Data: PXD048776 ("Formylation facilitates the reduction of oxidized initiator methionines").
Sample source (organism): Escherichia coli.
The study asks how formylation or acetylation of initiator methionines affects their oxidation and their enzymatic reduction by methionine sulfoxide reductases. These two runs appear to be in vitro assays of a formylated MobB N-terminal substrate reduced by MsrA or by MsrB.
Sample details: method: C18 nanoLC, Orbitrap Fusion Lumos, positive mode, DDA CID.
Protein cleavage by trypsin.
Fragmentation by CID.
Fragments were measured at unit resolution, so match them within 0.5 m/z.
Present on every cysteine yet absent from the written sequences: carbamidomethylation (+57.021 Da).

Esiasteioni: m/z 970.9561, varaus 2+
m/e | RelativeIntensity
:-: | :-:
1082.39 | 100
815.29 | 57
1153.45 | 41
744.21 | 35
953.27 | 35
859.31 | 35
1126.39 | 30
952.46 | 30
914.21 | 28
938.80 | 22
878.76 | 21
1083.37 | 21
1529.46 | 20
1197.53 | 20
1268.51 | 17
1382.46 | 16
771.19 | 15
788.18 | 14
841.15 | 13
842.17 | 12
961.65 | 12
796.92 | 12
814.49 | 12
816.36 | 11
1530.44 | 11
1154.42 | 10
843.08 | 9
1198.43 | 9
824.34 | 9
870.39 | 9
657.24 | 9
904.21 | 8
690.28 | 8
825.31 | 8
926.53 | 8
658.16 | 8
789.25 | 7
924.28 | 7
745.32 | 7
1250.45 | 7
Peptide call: IAQVM[+15.9949]NDAPAVASTDYMK, 99%
Modifications: oxidation on M5
Mass error: -2.2 ppm
Share of listed intensity explained: 73%
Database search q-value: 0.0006
Protein's organism: Escherichia coli
Precursor neutral mass: 1939.898 Da
Cleavage: one end was not made by the enzyme
Residues whose order the peaks leave open: I1-A2, Q3-V4, P9-V11, T14-K18
Fragment matches: {"y5+": 657.24, "y6+": 744.21, "y6+ iso1": 745.32, "b7-NH3+": 771.19, "b7+": 788.18, "b7+ iso1": 789.25, "y7+": 815.29, "y7+ iso1": 816.36, "b8+": 859.31, "y16++": 878.76, "y8+ or y17++": 914.21, "prec-H2O++": 961.65, "y10+": 1082.39, "y10+ iso1": 1083.37, "b11+": 1126.39, "y11+": 1153.45, "y11+ iso1": 1154.42, "b12+": 1197.53, "b12+ iso1": 1198.43, "y12-H2O+": 1250.45, "y12+": 1268.51, "y13+": 1382.46, "y14+": 1529.46, "y14+ iso1": 1530.44}